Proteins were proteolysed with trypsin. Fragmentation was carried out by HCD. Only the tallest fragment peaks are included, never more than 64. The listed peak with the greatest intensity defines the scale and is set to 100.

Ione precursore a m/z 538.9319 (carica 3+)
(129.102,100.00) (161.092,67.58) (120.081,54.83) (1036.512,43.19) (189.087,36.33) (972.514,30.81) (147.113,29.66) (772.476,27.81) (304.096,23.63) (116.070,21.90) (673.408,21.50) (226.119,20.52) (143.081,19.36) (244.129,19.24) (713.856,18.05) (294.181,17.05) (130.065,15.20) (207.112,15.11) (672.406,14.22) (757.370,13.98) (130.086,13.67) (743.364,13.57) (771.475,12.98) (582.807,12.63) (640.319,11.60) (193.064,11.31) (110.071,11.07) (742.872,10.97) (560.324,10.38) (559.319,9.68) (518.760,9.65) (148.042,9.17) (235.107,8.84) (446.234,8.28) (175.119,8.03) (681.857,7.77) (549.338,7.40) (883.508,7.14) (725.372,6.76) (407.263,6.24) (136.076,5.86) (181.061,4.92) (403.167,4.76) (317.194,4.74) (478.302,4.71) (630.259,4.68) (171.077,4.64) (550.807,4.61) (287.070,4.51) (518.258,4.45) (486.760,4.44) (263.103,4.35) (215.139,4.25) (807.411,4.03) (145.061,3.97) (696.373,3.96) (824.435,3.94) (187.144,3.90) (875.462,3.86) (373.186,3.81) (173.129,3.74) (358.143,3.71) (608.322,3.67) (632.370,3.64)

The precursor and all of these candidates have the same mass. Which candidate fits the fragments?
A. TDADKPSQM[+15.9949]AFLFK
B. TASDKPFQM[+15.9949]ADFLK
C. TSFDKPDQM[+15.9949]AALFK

Which one? C, TSFDKPDQM[+15.9949]AALFK. Match counts for b and y ions: 4 for A, 3 for B and 14 for C.

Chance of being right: 99%
Fragment matches:
y1	147.113
y2	294.181
y3	407.263
y4	478.302
y5	549.338
y6	696.373
y7	824.435
y9	1036.512
y9++	518.760
y10++	582.807
y11++	640.319
y12++	713.856
y13++	757.370
b2	189.087
y1-H2O	129.102
y1-NH3	130.086
y7-NH3	807.411
y8-CH4SO	875.462
y9-CH4SO	972.514
y9-CH4SO++	486.760
y10-CH4SO++	550.807
y11-CH4SO++	608.322
y12-CH4SO++	681.857
y13-CH4SO++	725.372
b2-H2O	171.077
a2	161.092
int. PDQM[+15.9949]AA	630.259
imm(F)	120.081